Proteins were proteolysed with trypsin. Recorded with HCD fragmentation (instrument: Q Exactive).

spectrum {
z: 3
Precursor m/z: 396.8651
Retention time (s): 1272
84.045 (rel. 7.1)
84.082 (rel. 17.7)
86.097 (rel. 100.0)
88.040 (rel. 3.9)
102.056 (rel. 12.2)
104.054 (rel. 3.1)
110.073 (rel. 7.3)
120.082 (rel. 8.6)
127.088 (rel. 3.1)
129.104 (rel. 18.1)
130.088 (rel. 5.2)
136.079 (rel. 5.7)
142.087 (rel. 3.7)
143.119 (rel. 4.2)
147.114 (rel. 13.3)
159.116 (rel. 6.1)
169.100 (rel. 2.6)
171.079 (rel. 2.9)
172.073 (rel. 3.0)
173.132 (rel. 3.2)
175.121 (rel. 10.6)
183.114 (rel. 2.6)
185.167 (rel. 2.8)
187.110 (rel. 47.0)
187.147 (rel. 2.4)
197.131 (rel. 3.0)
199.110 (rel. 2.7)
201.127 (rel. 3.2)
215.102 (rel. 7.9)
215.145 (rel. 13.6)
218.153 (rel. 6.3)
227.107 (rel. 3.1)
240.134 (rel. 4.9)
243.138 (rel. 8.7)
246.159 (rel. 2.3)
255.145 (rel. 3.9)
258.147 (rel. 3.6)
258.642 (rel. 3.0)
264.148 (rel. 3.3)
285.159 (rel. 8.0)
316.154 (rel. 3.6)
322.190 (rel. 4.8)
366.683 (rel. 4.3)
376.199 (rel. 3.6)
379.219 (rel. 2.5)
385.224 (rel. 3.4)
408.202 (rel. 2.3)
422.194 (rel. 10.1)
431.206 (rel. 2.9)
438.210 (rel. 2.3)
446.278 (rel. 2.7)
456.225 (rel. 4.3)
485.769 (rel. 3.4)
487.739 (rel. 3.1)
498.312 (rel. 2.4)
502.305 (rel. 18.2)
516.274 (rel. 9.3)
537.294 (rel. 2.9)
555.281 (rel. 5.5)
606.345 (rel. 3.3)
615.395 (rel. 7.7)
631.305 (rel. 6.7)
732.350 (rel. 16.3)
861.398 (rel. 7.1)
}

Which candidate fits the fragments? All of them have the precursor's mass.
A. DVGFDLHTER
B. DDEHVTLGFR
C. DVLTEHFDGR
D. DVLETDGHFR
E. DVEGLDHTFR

D - DVLETDGHFR. Compare the matched b and y ions: 3 for A, 2 for B, 6 for C, 10 for D and 4 for E.

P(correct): 0.99
Interpreted peaks: Imm-E-H2O = 84.045, Imm-L/I = 86.097, a_1 = 88.040, Imm-E = 102.056, Imm-H = 110.073, Imm-F = 120.082, y_1 = 175.121, a_2 = 187.110, b_2 = 215.102, int LE = 243.138, y_4^2 = 258.642, y_5^2 = 316.154, y_2 = 322.190, y_6^2 = 366.683, y_7-H2O^2 = 422.194, y_7^2 = 431.206, y_8^2 = 487.739, y_4 = 516.274, y_5 = 631.305, y_6 = 732.350, y_7 = 861.398